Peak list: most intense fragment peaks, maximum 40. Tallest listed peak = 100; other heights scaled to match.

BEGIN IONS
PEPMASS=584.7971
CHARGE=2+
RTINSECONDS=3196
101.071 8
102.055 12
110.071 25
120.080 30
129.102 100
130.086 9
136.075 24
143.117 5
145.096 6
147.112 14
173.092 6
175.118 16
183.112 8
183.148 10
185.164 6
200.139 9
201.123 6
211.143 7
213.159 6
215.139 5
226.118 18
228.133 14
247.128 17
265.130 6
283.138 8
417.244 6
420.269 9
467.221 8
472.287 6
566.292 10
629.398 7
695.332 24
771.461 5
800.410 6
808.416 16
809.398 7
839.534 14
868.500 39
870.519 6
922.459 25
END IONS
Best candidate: LTHDVELNLD
Confidence in the match: 0.99
Modified residues: none
Formula: C50H81N13O19
Monoisotopic mass: 1167.5772 Da
Precursor error: +2.1 ppm
Intensity explained: 25%
Protein: Transferrin receptor protein 1 (TFRC, P02786)
Location: 601-610
Precursor neutral mass: 1167.580 Da
Order not fixed by the main ion series: L1-T2, H3-D4, L9-D10
Peak annotations: 110.07 -> H immonium, 922.46 -> b8, 695.33 -> b6, 247.13 -> y2, 808.42 -> b7, 102.06 -> E immonium, 566.29 -> b5, 467.22 -> b4, 215.14 -> b2

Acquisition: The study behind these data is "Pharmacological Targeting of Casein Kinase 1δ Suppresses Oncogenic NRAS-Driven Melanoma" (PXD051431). Organism: Homo sapiens. Sample conditions: material: cells; treatment: bait: FLAG-S-USP46; extract: tandem affinity purification (anti-FLAG then S-protein). For digestion, trypsin was used. Instrument = Q Exactive; fragmentation = HCD.